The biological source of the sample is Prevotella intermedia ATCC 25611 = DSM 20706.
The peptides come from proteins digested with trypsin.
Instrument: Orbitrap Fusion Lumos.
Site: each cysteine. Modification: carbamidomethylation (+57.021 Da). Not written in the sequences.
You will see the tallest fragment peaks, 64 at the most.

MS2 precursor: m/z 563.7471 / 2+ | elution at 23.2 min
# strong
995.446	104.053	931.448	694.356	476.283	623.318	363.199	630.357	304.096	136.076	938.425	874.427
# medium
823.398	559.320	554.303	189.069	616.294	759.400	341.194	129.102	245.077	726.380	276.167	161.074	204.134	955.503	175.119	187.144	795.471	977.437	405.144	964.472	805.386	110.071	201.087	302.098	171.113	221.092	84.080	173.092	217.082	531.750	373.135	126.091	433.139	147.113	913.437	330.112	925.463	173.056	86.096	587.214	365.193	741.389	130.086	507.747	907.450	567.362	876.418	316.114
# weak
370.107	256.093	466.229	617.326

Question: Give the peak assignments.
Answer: 175.119 y1+ +R, 276.167 y2+ +T, 363.199 y3+ +S, 476.283 y4+ +L, 623.318 y5+ +M(ox), 694.356 y6+ +A, 823.398 y7+ +E, 938.425 y8+ +D, 995.446 y9+ +G, 189.069 b2+ +MG, 304.096 b3+ +D, 433.139 b4+ +E, 559.320 y5-CH4SO+, 630.357 y6-CH4SO+, 759.400 y7-CH4SO+, 805.386 y7-H2O+, 874.427 y8-CH4SO+, 931.448 y9-CH4SO+, 977.437 y9-H2O+, 587.214 b6-CH4SO+, 161.074 a2+, 405.144 a4+, 531.750 prec-CH4SO++, 173.056 int(GD), 173.092 int(EA-CO), 201.087 int(EA), 217.082 int(DE-CO), 245.077 int(DE), 302.098 int(GDE), 316.114 int(DEA), 373.135 int(GDEA), 86.096 immonium L/I, 104.053 immonium M

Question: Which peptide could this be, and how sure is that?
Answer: MGDEAM(ox)LSTR
Probability correct: 99%

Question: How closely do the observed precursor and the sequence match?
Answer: That is an error of +0.2 ppm, since the calculated m/z is 563.7470.

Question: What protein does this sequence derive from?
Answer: Alpha-2-macroglobulin (CLI71_08720, A0A2A6EEH8), residues 1178 to 1187; number of other genes with the same peptide: 13.

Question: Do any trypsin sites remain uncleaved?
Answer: None present.

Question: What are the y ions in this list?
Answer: y1, y2, y3, y4, y5, y6, y7, y8 and y9.